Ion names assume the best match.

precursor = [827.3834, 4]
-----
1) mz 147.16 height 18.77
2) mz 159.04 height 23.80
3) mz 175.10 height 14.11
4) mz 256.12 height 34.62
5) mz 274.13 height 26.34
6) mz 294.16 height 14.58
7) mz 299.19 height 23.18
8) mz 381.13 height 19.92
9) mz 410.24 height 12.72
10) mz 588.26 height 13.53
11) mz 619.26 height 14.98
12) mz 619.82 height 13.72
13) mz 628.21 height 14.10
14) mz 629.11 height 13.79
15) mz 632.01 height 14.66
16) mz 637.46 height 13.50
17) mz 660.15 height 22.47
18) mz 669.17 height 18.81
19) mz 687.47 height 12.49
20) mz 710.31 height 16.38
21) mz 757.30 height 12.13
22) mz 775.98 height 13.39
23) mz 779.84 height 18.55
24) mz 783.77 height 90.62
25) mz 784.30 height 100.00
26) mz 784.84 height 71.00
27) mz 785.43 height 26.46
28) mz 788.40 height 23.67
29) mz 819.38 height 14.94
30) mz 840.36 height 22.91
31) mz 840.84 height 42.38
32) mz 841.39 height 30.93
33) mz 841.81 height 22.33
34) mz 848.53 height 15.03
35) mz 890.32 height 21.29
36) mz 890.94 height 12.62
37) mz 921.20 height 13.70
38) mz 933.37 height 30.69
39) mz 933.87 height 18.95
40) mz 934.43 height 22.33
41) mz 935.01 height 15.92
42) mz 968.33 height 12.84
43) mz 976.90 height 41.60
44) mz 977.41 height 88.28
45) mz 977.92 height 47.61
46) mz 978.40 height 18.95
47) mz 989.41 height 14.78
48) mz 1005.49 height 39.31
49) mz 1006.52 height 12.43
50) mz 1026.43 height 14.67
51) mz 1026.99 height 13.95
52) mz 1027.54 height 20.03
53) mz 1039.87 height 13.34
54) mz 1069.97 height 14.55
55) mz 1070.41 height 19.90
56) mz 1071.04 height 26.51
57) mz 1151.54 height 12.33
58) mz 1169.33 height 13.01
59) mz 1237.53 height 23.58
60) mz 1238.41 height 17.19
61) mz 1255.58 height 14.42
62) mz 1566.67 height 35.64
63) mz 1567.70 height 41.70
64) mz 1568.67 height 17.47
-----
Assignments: 147.16 is y1 +K; 294.16 is y2 +F; 381.13 is y3 +S; 710.31 is y7; 1566.67 is y14; 784.30 is y14^2; 840.36 is y15^2 +L; 890.32 is y16^2 +V; 933.37 is y17^2 +S; 977.41 is y18^2 +S; 1026.43 is y19^2 +V; 1070.41 is y20^2 +S; 299.19 is b3 +KAV; 788.40 is b7; 1005.49 is b9 +GC(+57.02); 1255.58 is b11 +YS; 410.24 is b4-NH3; 1237.53 is b11-H2O; 628.21 is b6 or b11^2; 1151.54 is y21^2 or b10-NH3; 159.04 is W immonium; 1006.52 is b9 iso1; 1238.41 is b11-H2O iso1; 1567.70 is y14 iso1
Interpretation: KAVQNSC(+57.02)GC(+57.02)YSVSSVLPGC(+57.02)AERWNSGASFK
Reliability: 0.99
Also possible: none
Modified residues: carbamidomethylation on C7, carbamidomethylation on C9 and carbamidomethylation on C19
Chemical formula: C139H216N42O46S3
Calculated mass: 3305.5016 Da
Share of listed intensity explained: 42%
Cleavages seen: 14 of 29
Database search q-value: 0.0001
Measured neutral mass: 3305.504 Da
Stretches of unproven order: K1-V3, Q4-C7, G8-C9, P17-W23, N24-A27

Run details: Origin (species): Mus musculus. The digestion used trypsin. Fragment masses are of low resolution, good to about 0.5 m/z.